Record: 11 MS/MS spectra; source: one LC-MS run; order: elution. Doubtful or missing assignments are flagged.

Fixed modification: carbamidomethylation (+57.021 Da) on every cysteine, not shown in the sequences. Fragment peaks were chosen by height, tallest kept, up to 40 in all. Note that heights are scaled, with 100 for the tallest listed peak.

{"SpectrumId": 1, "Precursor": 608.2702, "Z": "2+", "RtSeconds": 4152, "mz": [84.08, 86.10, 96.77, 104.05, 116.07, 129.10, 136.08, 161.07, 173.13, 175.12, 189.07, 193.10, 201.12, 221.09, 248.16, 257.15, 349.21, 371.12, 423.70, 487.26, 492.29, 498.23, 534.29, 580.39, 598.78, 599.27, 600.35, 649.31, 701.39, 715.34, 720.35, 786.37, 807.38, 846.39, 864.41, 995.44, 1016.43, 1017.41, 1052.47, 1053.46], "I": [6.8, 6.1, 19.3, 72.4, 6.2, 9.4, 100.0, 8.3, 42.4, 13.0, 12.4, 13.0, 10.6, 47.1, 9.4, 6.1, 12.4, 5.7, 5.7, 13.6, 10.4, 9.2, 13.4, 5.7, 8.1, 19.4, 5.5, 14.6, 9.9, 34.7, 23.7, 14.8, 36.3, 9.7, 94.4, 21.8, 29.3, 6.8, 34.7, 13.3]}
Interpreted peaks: no assignments
Leading candidate: unassigned

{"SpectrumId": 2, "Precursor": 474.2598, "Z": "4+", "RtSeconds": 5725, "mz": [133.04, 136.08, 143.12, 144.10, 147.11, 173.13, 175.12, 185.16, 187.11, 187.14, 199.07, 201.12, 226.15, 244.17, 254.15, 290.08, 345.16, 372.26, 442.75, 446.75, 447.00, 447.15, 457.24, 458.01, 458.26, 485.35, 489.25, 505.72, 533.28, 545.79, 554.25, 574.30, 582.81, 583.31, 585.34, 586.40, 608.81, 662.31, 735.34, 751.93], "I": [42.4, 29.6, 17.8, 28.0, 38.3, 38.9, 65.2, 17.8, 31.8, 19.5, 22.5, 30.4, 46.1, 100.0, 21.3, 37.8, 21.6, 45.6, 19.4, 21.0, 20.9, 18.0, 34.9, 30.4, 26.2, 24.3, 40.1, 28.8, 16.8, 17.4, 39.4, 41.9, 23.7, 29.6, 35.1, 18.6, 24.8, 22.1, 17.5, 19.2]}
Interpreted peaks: 147.11 y1, 244.17 y2, 372.26 y3, 485.35 y4, 586.40 y5, 751.93 y13++, 489.25 b8++, 545.79 b9++, 574.30 b10++, 226.15 y2-H2O, 199.07 b2-CH4SO, 458.01 prec-CH4SO++++, 133.04 imm. C(cam), 136.08 imm. Y, 458.26 prec-CH4SO++++ 13C
Leading candidate: M(ox)N(deam)KYGRPLLGCTIKPK isolated at M+1 (likely)

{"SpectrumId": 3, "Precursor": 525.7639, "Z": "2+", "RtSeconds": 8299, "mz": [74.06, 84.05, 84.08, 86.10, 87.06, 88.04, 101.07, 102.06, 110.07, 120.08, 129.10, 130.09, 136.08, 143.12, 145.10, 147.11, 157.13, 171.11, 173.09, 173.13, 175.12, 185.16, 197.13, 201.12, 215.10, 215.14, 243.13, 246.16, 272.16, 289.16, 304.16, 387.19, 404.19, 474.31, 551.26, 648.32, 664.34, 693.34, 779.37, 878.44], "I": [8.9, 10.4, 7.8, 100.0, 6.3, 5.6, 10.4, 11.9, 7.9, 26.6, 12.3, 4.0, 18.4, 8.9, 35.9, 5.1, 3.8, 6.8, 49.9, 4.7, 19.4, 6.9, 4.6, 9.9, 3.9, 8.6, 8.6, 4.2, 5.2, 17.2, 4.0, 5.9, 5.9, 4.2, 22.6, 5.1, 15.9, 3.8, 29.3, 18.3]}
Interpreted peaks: 175.12 y1, 289.16 y3, 404.19 y4, 551.26 y5, 664.34 y6, 779.37 y7, 878.44 y8, 173.09 b2, 272.16 b3, 387.19 b4, 74.06 a1, 145.10 a2, 143.12 internal-AV-CO, 171.11 internal-AV, 215.10 internal-VD, 86.10 imm. L/I, 88.04 imm. D, 120.08 imm. F
Leading candidate: TAVDIFDGGR (near certain)
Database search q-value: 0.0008
Order not shown by the fragments: T1-A2

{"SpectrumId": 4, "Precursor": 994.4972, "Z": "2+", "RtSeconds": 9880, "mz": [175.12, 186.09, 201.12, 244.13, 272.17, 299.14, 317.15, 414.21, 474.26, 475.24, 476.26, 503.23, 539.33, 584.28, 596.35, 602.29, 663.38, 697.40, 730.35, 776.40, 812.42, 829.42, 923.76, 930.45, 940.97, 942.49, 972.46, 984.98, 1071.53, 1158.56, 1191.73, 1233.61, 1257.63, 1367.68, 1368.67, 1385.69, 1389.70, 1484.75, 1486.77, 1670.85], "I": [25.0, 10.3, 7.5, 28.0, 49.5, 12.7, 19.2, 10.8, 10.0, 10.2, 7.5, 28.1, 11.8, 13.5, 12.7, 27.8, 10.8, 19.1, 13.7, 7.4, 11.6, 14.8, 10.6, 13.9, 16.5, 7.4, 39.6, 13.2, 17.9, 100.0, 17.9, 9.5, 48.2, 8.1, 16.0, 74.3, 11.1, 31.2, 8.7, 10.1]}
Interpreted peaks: 175.12 y1, 272.17 y2, 539.33 y5, 596.35 y6, 1071.53 y10, 1158.56 y11, 1257.63 y12, 1385.69 y13, 1484.75 y14, 1670.85 y15, 317.15 b3, 503.23 b4, 602.29 b5, 730.35 b6, 829.42 b7, 1367.68 y13-H2O, 1368.67 y13-NH3, 299.14 b3-H2O, 584.28 b5-H2O, 984.98 prec-H2O++, 201.12 internal-SI, 414.21 internal-QWV
Leading candidate: TSQWVQVSICDSGPGIPR isolated at M+1 (near certain)
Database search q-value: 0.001
Order not shown by the fragments: T1-Q3, I9-S12, P14-I16

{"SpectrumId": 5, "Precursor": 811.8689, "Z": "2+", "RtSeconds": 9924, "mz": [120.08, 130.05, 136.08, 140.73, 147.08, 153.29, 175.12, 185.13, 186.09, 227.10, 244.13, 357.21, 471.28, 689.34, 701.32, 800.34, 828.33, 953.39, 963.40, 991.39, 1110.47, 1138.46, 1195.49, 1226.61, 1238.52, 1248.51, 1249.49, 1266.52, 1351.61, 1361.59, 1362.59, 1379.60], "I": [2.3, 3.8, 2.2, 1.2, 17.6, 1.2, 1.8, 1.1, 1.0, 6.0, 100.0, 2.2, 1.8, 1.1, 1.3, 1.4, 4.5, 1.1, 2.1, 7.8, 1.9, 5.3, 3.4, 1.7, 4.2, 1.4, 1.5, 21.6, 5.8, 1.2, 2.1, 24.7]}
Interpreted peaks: 147.08 y1, 244.13 y2, 357.21 y3, 186.09 b2, 828.33 b7, 991.39 b8, 1138.46 b9, 1195.49 b10, 1266.52 b11, 1379.60 b12, 130.05 y1-NH3, 227.10 y2-NH3, 1248.51 b11-H2O, 1249.49 b11-NH3, 1361.59 b12-H2O, 963.40 a8, 1238.52 a11, 1351.61 a12, 185.13 internal-AI, 120.08 imm. F, 136.08 imm. Y
Leading candidate: GQQFDDHYFGAIPQ (near certain)
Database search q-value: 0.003
Order not shown by the fragments: G1-Q2, Q3-H7

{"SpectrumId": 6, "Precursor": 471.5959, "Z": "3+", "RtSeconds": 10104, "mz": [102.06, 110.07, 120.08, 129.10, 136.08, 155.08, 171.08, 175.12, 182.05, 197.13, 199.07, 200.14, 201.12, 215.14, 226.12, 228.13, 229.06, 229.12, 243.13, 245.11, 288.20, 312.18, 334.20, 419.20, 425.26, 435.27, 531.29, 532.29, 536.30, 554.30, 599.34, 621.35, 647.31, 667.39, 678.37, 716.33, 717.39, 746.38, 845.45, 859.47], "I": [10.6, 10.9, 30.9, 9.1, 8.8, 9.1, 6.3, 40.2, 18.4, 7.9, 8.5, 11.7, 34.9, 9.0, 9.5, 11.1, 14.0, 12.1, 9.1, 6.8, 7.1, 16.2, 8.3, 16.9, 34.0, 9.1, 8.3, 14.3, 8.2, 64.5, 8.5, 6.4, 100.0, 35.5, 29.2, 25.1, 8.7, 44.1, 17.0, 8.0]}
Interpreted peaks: no assignments
Leading candidate: no confident match

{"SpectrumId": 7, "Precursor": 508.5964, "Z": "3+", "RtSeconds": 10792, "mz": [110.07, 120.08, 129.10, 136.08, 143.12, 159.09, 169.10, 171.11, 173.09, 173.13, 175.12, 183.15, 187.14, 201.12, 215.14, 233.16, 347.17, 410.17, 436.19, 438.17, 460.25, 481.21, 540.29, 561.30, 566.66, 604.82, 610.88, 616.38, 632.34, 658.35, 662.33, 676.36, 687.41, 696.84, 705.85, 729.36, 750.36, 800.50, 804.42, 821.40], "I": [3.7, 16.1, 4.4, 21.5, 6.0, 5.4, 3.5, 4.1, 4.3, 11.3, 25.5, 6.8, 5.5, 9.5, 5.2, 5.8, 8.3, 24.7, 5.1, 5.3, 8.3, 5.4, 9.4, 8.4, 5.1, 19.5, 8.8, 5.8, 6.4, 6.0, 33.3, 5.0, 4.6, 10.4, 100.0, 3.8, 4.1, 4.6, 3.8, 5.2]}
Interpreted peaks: 175.12 y1, 347.17 y3, 460.25 y4, 561.30 y5, 632.34 y6, 604.82 y12++, 662.33 y13++, 705.85 y14++, 201.12 b2, 750.36 b7, 821.40 b8, 696.84 y14-H2O++, 173.13 a2, 143.12 internal-VA-CO, 171.11 internal-VA, 173.09 internal-AT, 187.14 internal-TL-CO, 215.14 internal-TL
Leading candidate: ISDEALVAAATLGDR and a sodium ion in place of a proton (+21.982 Da), position not fixed by the fragments (very likely)

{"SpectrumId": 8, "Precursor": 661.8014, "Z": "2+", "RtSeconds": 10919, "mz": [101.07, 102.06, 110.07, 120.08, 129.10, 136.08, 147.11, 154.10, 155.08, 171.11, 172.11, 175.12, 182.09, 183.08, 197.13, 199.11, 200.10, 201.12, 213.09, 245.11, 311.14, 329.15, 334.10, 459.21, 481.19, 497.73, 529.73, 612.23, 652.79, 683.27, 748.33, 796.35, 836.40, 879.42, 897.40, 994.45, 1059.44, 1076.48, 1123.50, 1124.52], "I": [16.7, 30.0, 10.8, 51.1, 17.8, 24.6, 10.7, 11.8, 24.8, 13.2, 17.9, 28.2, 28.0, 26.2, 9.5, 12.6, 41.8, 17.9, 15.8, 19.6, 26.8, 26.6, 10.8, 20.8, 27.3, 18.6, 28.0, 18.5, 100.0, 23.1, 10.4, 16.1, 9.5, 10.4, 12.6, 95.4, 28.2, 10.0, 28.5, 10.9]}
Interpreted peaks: 481.19 y4, 612.23 y5, 683.27 y6, 796.35 y7, 897.40 y8, 994.45 y9, 1123.50 y10, 200.10 b2, 329.15 b3, 1076.48 b10, 182.09 b2-H2O, 183.08 b2-NH3, 311.14 b3-H2O, 1059.44 b10-NH3, 101.07 a1, 172.11 a2, 652.79 prec-H2O++, 171.11 internal-PT-CO, 199.11 internal-PT, 102.06 imm. E
Leading candidate: QAEPTLAMPDLD plus a sodium ion in place of a proton (+21.982 Da), site not determined (very likely)

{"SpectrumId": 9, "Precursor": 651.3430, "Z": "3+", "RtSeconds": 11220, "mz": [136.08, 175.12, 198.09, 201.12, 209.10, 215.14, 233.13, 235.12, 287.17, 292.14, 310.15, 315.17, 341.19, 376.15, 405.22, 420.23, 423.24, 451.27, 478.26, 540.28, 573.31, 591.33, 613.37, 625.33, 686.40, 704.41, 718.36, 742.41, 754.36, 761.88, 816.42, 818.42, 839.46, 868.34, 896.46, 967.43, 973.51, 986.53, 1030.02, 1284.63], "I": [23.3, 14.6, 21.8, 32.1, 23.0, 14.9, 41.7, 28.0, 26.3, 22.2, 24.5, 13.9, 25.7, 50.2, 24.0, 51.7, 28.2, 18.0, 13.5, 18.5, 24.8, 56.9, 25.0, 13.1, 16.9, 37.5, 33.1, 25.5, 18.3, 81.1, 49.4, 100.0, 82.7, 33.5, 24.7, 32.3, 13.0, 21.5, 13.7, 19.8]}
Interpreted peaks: 175.12 y1, 761.88 y14++, 818.42 y15++, 201.12 b2, 315.17 b4, 591.33 b6, 704.41 b7, 816.42 b16++, 573.31 b6-H2O, 686.40 b7-H2O, 287.17 a4, 136.08 imm. Y
Leading candidate: LSGGLYIVTARQDDAAGSR isolated at M+2 (likely)

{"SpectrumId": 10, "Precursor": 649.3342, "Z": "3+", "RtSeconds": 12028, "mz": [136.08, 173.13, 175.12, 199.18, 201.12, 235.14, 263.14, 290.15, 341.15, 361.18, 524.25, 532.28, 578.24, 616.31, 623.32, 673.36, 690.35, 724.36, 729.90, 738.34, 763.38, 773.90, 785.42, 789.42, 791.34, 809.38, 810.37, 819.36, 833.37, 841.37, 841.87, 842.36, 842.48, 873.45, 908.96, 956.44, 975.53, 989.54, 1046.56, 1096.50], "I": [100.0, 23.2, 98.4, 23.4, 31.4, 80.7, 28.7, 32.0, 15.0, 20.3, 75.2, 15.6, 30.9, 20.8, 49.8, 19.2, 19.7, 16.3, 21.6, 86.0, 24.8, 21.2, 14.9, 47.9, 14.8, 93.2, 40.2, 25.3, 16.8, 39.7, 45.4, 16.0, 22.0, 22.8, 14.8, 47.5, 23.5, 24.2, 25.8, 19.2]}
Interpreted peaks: 175.12 y1, 290.15 y2, 361.18 y3, 524.25 y4, 623.32 y5, 738.34 y6, 809.38 y7, 956.44 y8, 842.48 b8, 989.54 b9, 199.18 a2, 235.14 internal-VY-CO, 263.14 internal-VY, 341.15 internal-PGGE, 136.08 imm. Y
Leading candidate: LLKPGGEFFFADVYADR isolated at M+1 (near certain)
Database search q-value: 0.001
Order not shown by the fragments: L1-F8

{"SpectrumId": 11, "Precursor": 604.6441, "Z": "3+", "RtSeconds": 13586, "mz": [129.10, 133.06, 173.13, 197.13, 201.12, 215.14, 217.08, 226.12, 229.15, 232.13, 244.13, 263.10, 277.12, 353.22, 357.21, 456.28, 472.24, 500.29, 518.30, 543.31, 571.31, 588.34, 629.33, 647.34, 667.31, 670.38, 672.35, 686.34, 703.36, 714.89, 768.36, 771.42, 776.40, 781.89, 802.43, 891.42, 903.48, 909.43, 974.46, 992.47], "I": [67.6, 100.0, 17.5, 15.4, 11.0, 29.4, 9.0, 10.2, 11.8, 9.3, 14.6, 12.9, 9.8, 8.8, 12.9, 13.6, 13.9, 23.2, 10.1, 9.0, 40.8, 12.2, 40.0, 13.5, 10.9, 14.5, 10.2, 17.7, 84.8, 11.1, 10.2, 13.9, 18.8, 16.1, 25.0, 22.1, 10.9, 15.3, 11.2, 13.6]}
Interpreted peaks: no assignments
Leading candidate: not identified

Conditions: The protein sample was treated with trypsin for digestion. Tandem mass spectra were obtained on Q Exactive by means of HCD fragmentation.